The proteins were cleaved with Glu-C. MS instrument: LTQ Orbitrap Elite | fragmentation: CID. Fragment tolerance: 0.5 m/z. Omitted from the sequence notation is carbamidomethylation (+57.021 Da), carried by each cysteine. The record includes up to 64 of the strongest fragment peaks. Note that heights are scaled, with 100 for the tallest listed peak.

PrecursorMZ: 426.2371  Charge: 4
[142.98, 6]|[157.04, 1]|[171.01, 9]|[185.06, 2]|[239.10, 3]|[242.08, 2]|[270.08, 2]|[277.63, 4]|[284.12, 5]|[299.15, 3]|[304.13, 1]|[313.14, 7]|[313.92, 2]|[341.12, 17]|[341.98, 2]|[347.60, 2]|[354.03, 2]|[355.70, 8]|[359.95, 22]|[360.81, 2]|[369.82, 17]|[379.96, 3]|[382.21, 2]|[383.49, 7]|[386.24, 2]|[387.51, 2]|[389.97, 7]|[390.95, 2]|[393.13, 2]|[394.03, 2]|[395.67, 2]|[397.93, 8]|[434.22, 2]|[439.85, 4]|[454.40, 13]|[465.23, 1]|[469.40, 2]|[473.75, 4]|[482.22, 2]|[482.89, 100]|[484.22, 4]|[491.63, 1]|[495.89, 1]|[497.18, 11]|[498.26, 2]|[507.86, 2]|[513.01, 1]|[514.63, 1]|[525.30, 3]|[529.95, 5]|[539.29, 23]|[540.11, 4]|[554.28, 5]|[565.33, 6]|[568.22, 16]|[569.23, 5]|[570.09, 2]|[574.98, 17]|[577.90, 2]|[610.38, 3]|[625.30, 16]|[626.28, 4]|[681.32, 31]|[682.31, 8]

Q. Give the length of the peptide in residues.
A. Number of residues: 17.

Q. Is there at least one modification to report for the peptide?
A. No reportable modification.

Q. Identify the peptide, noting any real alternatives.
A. GKEAPAAIGLTKMSAKE (prob. 99%)

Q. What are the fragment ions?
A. {"y9++": 482.89, "y10++": 539.29, "y10+++": 359.95, "y11++": 574.98, "b8++": 369.82, "b7": 625.30, "y8++": 454.40, "y5": 565.33, "b6": 554.28, "b7 M+1": 626.28, "y12++": 610.38, "b4": 386.24}

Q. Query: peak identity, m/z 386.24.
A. m/z 386.24 is due to b4, that is, the first 4 residues (GKEA), charge 1+.